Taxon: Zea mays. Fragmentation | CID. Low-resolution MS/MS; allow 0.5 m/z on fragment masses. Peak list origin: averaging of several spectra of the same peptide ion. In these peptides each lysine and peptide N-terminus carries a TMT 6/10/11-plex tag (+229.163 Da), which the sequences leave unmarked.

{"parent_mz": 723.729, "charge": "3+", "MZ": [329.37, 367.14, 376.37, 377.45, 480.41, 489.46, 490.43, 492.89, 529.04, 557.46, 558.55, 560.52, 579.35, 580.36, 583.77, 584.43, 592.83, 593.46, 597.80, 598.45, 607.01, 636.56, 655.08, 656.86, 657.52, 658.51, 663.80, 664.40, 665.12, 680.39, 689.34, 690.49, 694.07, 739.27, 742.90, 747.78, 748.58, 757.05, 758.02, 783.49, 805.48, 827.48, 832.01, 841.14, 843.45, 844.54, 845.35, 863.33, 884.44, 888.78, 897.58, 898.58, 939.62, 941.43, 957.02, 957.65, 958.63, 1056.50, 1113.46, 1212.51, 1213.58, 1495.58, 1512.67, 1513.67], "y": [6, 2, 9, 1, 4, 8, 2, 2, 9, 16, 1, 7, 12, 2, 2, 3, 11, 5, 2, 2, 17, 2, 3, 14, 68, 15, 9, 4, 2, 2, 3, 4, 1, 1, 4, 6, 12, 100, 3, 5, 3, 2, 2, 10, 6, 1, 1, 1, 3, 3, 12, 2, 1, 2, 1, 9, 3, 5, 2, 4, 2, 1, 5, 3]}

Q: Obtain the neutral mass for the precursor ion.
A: The neutral mass is 2168.165 Da, from (m/z − 1.00728) × 3.

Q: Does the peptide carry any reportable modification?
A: Yes: oxidation on M5.

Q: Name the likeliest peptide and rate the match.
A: HIVGM(ox)TGDGVNDAPALK (99%)

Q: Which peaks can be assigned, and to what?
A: {"329.37": "y4^2", "367.14": "b1", "376.37": "y1", "377.45": "y1 13C", "480.41": "b2", "489.46": "y2", "490.43": "y2 13C", "529.04": "y8^2 or b8^2", "557.46": "b9^2 or y9^2", "560.52": "y3", "579.35": "b3", "580.36": "b3 13C", "607.01": "b10^2", "636.56": "b4", "655.08": "b11-H2O^2", "657.52": "y4", "658.51": "y4 13C", "663.80": "b11^2", "757.05": "b13^2", "783.49": "b5", "805.48": "b14^2", "841.14": "b15^2", "843.45": "y6", "844.54": "y6 13C", "884.44": "b6", "897.58": "b16^2", "957.65": "y7", "958.63": "y7 13C", "1212.51": "b10", "1213.58": "b10 13C", "1512.67": "b13", "1513.67": "b13 13C"}

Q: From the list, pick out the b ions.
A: b1, b2, b3, b4, b5, b6, b10, b11, b13, b14, b15 and b16.

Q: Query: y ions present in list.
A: y1, y2, y3, y4, y6 and y7.

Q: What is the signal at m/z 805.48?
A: The peak at m/z 805.48 is b14^2: the first 14 residues (HIVGMTGDGVNDAP), charge 2+.